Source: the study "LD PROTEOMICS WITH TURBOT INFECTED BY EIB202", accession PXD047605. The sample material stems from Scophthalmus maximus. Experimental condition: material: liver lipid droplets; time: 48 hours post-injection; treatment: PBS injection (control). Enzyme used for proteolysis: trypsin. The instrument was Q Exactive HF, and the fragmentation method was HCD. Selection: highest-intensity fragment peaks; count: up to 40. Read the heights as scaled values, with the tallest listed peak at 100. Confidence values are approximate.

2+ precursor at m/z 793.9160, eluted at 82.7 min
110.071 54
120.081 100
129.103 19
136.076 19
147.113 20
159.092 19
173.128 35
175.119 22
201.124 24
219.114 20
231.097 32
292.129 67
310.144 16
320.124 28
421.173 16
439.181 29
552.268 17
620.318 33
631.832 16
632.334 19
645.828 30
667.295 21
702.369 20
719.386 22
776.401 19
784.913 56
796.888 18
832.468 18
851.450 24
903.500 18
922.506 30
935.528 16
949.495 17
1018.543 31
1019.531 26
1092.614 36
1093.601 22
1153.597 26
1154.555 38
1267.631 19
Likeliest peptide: FAFEGIASVLFETR
Est. probability: 90%
Modifications: none; Theoretical neutral mass: 1585.8140 Da; Explained intensity: 30%; Bonds covered: 6 of 13; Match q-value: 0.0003; Neutral mass: 1585.817 Da
Matched peaks: Imm-F 120.08, y(1) 175.12, b(2) 219.11, y(4) 552.27, p-H2O 2+ 784.91, y(7) 851.45, y(8) 922.51, y(9)-NH3 1018.54, y(10) 1092.61